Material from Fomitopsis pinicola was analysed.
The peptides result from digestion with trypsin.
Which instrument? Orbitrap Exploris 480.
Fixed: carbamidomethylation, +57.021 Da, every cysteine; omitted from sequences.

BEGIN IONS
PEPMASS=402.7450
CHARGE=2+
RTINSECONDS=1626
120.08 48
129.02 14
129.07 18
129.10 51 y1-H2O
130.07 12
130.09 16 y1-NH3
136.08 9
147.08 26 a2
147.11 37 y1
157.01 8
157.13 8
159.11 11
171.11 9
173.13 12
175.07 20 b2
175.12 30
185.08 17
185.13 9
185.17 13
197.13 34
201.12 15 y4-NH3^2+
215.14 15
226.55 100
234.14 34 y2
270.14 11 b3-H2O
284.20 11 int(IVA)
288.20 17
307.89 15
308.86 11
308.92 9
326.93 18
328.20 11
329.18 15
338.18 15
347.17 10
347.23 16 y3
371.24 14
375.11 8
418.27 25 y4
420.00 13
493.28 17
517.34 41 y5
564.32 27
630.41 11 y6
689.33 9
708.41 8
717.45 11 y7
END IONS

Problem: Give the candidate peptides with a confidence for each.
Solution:
  SSIVALSK (0.99)

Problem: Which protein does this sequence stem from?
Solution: Elongation factor 2 (DAEQUDRAFT_15635, A0A165UIW9, Daedalea quercina), residues 571 to 578; number of other genes with the same peptide: 1.

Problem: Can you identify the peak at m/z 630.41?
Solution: What appears at m/z 630.41 is y6, namely the last 6 residues (IVALSK), charge 1+.

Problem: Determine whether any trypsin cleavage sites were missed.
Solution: Count: 0.